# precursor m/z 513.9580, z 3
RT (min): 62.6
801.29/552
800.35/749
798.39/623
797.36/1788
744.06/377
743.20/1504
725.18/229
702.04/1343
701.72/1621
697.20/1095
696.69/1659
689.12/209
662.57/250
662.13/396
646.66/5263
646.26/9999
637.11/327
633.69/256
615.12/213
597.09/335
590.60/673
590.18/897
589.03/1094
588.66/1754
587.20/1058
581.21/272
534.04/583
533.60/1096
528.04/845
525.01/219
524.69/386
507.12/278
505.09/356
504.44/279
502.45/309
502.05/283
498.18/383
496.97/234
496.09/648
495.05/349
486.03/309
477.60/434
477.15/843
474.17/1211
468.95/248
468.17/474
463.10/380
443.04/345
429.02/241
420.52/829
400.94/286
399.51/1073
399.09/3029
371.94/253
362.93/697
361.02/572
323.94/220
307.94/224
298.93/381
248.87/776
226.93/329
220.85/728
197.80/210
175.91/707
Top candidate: HFGSVSQPLLLSVR, 0.99
Mods: none | Formula: C70H114N20O19 | Backbone bonds with an ion: 10 of 13 | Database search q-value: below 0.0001 | Residues whose order the peaks leave open: F2-S4, V13-R14
Explained peaks:
801.29/552 "unknown"
800.35/749 "unknown"
798.39/623 "y7 M+1"
797.36/1788 "y7"
744.06/377 "b7 M+1"
743.20/1504 "b7"
725.18/229 "b7-H2O"
702.04/1343 "unknown"
701.72/1621 "y13^2"
697.20/1095 "unknown"
696.69/1659 "unknown"
689.12/209 "unknown"
662.57/250 "unknown"
662.13/396 "unknown"
646.66/5263 "unknown"
646.26/9999 "unknown"
637.11/327 "unknown"
633.69/256 "b12^2"
615.12/213 "b6"
597.09/335 "b6-H2O"
590.60/673 "unknown"
590.18/897 "unknown"
589.03/1094 "unknown"
588.66/1754 "unknown"
587.20/1058 "y5"
581.21/272 "unknown"
534.04/583 "unknown"
533.60/1096 "b10^2"
528.04/845 "b5"
525.01/219 "unknown"
524.69/386 "unknown"
507.12/278 "unknown"
505.09/356 "unknown"
504.44/279 "unknown"
502.45/309 "unknown"
502.05/283 "unknown"
498.18/383 "unknown"
496.97/234 "unknown"
496.09/648 "unknown"
495.05/349 "unknown"
486.03/309 "unknown"
477.60/434 "unknown"
477.15/843 "b9^2"
474.17/1211 "y4"
468.95/248 "unknown"
468.17/474 "unknown"
463.10/380 "unknown"
443.04/345 "unknown"
429.02/241 "b4"
420.52/829 "b8^2"
400.94/286 "unknown"
399.51/1073 "unknown"
399.09/3029 "y7^2"
371.94/253 "unknown"
362.93/697 "unknown"
361.02/572 "y3"
323.94/220 "unknown"
307.94/224 "unknown"
298.93/381 "unknown"
248.87/776 "unknown"
226.93/329 "unknown"
220.85/728 "unknown"
197.80/210 "unknown"
175.91/707 "unknown"

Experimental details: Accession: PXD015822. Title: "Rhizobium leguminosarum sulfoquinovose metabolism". Taxon: Rhizobium cf. leguminosarum. Recorded for this sample: material: whole cell lysate; treatment: sulfoquinovose. The peptides come from proteins digested with trypsin. Recorded with CID fragmentation (instrument: LTQ Orbitrap Elite). MS2 resolution: low (0.5 m/z tolerance).